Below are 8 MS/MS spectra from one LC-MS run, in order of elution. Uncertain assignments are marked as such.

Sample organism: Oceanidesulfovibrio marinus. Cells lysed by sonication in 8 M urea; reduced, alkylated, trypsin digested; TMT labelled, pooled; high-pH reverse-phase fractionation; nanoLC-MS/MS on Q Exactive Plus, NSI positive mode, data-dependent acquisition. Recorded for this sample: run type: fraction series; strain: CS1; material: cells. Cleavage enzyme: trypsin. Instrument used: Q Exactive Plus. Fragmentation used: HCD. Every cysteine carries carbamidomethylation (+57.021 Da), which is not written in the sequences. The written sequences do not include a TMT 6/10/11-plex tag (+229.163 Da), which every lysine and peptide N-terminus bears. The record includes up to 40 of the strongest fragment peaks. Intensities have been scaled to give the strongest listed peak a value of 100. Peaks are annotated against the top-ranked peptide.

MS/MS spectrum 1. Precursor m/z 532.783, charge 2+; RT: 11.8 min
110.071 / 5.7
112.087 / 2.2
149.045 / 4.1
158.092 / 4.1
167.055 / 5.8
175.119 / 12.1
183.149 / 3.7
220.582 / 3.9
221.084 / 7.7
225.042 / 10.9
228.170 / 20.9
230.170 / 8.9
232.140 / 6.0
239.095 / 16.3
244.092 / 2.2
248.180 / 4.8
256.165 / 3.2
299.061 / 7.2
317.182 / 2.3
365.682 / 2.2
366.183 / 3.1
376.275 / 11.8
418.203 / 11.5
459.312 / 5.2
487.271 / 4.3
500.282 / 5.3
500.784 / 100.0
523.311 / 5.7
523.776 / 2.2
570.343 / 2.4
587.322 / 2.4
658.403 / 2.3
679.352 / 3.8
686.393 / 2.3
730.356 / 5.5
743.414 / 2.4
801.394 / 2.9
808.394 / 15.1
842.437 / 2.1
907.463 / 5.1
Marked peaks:
| m/z | ion |
|---|---|
| 175.119 | y(1) +R |
| 587.322 | b(3) +EEV |
| 686.393 | b(4) +V |
| 743.414 | b(5) +G |
| 158.092 | y(1)-NH3 |
| 500.784 | prec-CH4SO^2+ |
| 523.776 | prec-H2O^2+ |
| 112.087 | immonium R-NH3 |
| 230.170 | cleaved tag |
Candidates, best first:
  EEVVGM[Oxidation]R (0.90)
Molecular formula: C41[13C]4H78N11[15N]O15S | Calculated mass: 1063.5535 Da | Cleavages seen: 4 of 6 | Precursor neutral mass: 1063.551 Da

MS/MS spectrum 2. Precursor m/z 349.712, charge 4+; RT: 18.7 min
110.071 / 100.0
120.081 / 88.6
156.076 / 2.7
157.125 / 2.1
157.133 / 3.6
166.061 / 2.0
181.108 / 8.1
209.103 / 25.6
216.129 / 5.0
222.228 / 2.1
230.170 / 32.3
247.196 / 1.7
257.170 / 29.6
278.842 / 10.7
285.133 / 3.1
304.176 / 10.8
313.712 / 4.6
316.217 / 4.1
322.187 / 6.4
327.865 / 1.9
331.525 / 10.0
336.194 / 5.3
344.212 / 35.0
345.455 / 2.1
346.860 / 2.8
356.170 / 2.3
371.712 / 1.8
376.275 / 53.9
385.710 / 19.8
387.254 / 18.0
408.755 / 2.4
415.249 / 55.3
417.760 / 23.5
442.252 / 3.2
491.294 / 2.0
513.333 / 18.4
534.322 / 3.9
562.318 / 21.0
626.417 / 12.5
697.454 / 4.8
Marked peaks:
| m/z | ion |
|---|---|
| 376.275 | y(1) +K |
| 513.333 | y(2) +H |
| 257.170 | y(2)^2+ |
| 626.417 | y(3) +L |
| 313.712 | y(3)^2+ |
| 697.454 | y(4) +A |
| 417.760 | y(5)^2+ +H |
| 278.842 | y(5)^3+ |
| 491.294 | y(6)^2+ +F |
| 327.865 | y(6)^3+ |
| 344.212 | b(1) +N |
| 415.249 | b(2) +A |
| 562.318 | b(3) +F |
| 385.710 | b(5)^2+ +HA |
| 442.252 | b(6)^2+ +L |
| 316.217 | a(1) |
| 387.254 | a(2) |
| 534.322 | a(3) |
| 345.455 | prec-NH3^4+ |
| 181.108 | internal HA-CO |
| 209.103 | internal HA |
| 285.133 | internal FH |
| 322.187 | internal HAL |
| 356.170 | internal AFH |
| 110.071 | immonium H |
| 120.081 | immonium F |
| 230.170 | cleaved tag |
Candidates, best first:
  NAFHALHK (0.99)
Molecular formula: C59[13C]8H104N16[15N]2O14 | Calculated mass: 1394.8188 Da | Cleavages seen: 7 of 7 | Precursor neutral mass: 1394.819 Da

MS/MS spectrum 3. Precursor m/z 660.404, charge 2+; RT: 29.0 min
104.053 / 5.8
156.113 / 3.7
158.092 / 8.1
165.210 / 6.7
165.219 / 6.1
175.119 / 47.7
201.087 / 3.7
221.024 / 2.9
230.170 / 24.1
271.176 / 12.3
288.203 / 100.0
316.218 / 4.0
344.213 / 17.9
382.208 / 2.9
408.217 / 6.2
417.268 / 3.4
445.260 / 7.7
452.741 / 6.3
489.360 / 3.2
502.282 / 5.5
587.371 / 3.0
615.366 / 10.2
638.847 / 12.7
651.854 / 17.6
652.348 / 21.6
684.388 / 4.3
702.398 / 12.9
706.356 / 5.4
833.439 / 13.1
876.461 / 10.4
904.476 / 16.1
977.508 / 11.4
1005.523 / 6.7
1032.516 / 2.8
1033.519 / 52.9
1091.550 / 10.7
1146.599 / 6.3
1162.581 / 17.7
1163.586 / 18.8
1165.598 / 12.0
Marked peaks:
| m/z | ion |
|---|---|
| 489.360 | y(2) +LK |
| 587.371 | y(3)-NH3 |
| 230.170 | cleaved tag |
Candidates, best first:
  TLNASDLK (0.60)
  none of these (0.40)
Precursor neutral mass: 1318.793 Da
Likely interfering peptide: NTGLSMAEIR (2+, m/z 660.86): y(1) 175.119, y(2) 288.203, b(2) 445.260, b(3) 502.282, b(4) 615.366, b(5) 702.398, y(6) 706.356, b(6) 833.439, y(8) 876.461, b(7) 904.476, y(9) 977.508, b(8) 1033.519, b(9) 1146.599

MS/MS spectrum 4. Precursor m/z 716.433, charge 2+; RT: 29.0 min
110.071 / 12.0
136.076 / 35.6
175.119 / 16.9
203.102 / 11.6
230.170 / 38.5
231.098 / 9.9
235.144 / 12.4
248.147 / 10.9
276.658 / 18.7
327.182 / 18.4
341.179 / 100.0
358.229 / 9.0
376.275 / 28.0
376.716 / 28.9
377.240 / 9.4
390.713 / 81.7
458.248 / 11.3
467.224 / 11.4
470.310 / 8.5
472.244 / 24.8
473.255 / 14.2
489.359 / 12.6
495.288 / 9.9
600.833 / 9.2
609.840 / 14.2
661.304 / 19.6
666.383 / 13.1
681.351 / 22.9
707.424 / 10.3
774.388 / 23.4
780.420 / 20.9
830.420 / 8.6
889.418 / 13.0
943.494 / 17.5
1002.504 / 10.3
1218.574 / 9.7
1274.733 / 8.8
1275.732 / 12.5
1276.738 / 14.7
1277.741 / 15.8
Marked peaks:
| m/z | ion |
|---|---|
| 376.275 | y(1) +K |
| 489.359 | y(2) +L |
| 473.255 | b(3) +GGE |
| 830.420 | b(7) |
| 943.494 | b(8) +L |
| 707.424 | prec-H2O^2+ |
| 230.170 | cleaved tag |
Candidates, best first:
  GGEATNALLK (0.90)
Molecular formula: C57[13C]8H112N14[15N]2O19 | Calculated mass: 1430.8499 Da | Cleavages seen: 4 of 9 | Precursor neutral mass: 1430.851 Da

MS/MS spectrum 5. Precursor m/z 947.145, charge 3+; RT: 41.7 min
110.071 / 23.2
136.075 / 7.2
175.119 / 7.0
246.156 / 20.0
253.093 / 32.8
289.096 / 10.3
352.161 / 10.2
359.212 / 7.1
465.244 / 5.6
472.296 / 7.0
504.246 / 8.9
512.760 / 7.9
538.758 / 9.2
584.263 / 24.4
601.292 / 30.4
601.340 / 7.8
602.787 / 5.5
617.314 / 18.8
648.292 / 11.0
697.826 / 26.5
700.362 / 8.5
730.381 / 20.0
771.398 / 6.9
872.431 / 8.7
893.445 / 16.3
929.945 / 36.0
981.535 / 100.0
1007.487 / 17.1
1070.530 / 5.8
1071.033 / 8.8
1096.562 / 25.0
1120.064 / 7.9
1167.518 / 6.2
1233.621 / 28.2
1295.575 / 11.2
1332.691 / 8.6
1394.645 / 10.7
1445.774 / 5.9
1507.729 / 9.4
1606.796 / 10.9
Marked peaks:
| m/z | ion |
|---|---|
| 175.119 | y(1) +R |
| 246.156 | y(2) +A |
| 601.292 | y(5) +PEE |
| 700.362 | y(6) +V |
| 771.398 | y(7) +A |
| 981.535 | y(9) +PL |
| 1096.562 | y(10) +D |
| 1233.621 | y(11) +H |
| 617.314 | y(11)^2+ |
| 1332.691 | y(12) +V |
| 1445.774 | y(13) +L |
| 359.212 | b(1) +E |
| 472.296 | b(2) +I |
| 601.340 | b(3) +E |
| 730.381 | b(4) +E |
| 893.445 | b(5) +Y |
| 1007.487 | b(6) +N |
| 1167.518 | b(7) +C |
| 1295.575 | b(8) +Q |
| 1394.645 | b(9) +V |
| 1507.729 | b(10) +L |
| 1606.796 | b(11) +V |
| 872.431 | b(12)^2+ +H |
| 929.945 | b(13)^2+ +D |
| 1070.530 | b(16)^2+ +PLA |
| 1120.064 | b(17)^2+ +V |
| 584.263 | y(5)-NH3 |
| 253.093 | internal HD |
| 289.096 | internal CQ |
| 352.161 | internal VHD |
| 465.244 | internal LVHD |
| 110.071 | immonium H |
| 136.075 | immonium Y |
| 1071.033 | b(16)^2+ isotope |
Candidates, best first:
  EIEEYNCQVLVHDPLAVPEEAR (0.99)
Molecular formula: C121[13C]4H196N31[15N]O41S | Calculated mass: 2838.4061 Da | Cleavages seen: 18 of 21 | Precursor neutral mass: 2838.413 Da

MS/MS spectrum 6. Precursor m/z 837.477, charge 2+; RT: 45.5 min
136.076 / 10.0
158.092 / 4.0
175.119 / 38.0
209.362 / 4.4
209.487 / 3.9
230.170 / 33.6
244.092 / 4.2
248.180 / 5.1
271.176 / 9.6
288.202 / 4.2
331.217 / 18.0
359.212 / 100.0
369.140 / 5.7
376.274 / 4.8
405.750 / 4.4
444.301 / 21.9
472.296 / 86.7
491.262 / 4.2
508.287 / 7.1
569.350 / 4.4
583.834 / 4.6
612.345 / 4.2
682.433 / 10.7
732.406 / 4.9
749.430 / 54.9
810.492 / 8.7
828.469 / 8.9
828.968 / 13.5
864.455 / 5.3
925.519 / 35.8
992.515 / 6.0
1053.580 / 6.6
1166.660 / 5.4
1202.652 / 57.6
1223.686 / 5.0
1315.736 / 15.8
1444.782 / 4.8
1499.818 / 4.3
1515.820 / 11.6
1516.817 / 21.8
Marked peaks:
| m/z | ion |
|---|---|
| 175.119 | y(1) +R |
| 288.202 | y(2) +L |
| 508.287 | y(4) +GY |
| 749.430 | y(6) +QL |
| 864.455 | y(7) +D |
| 992.515 | y(8) +Q |
| 1202.652 | y(10) +PL |
| 1315.736 | y(11) +L |
| 359.212 | b(1) +E |
| 472.296 | b(2) +L |
| 569.350 | b(3) +P |
| 682.433 | b(4) +L |
| 810.492 | b(5) +Q |
| 925.519 | b(6) +D |
| 1053.580 | b(7) +Q |
| 1166.660 | b(8) +L |
| 1223.686 | b(9) +G |
| 1499.818 | b(11) +YL |
| 158.092 | y(1)-NH3 |
| 271.176 | y(2)-NH3 |
| 491.262 | y(4)-NH3 |
| 732.406 | y(6)-NH3 |
| 331.217 | a(1) |
| 444.301 | a(2) |
| 828.469 | prec-H2O^2+ |
| 828.968 | prec-NH3^2+ |
| 244.092 | internal QD |
| 136.076 | immonium Y |
| 230.170 | cleaved tag |
Candidates, best first:
  ELPLQDQLGYLR (0.99)
Molecular formula: C73[13C]4H125N18[15N]O22 | Calculated mass: 1672.9351 Da | Cleavages seen: 11 of 11 | Precursor neutral mass: 1672.939 Da

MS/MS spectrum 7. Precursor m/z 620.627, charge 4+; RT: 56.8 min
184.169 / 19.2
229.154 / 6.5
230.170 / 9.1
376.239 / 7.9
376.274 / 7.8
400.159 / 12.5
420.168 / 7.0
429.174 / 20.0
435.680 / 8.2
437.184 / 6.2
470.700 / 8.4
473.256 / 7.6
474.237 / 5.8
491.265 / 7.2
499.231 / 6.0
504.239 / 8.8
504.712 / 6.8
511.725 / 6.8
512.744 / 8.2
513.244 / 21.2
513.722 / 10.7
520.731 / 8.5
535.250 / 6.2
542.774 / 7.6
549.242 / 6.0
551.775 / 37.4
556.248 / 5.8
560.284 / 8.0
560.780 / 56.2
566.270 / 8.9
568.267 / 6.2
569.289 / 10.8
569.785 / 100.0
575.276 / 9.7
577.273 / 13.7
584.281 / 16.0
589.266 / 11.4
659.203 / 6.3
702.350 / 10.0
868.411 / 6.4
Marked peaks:
| m/z | ion |
|---|---|
| 376.274 | y(1) +K |
| 868.411 | b(5) |
| 230.170 | cleaved tag |
Candidates, best first:
  MDYTQILLKPLISEK (0.60)
  none of these (0.40)
Precursor neutral mass: 2478.479 Da

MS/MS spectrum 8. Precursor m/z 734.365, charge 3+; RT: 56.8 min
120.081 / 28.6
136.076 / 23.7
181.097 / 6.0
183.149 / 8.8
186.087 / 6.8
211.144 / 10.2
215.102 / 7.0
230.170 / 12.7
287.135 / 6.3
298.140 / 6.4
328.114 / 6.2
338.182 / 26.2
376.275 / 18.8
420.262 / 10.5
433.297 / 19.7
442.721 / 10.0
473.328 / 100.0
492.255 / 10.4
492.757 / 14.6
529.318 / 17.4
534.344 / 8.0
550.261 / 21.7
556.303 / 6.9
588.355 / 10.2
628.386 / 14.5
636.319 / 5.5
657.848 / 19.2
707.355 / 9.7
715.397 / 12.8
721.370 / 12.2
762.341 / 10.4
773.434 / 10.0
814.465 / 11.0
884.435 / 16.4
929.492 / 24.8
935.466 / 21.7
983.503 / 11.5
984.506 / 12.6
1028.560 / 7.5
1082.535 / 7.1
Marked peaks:
| m/z | ion |
|---|---|
| 338.182 | y(2) +YR |
| 550.261 | y(4) +PD |
| 762.341 | y(6) +PD |
| 636.319 | b(3) +DQY |
| 707.355 | b(4) +A |
| 935.466 | b(6) +LD |
| 1082.535 | b(7) +F |
| 328.114 | internal DPD |
| 120.081 | immonium F |
| 136.076 | immonium Y |
| 230.170 | cleaved tag |
Candidates, best first:
  DQYALDFPLFPDPDYR (0.90)
Molecular formula: C101[13C]4H146N21[15N]O30 | Calculated mass: 2200.0680 Da | Cleavages seen: 7 of 15 | Precursor neutral mass: 2200.073 Da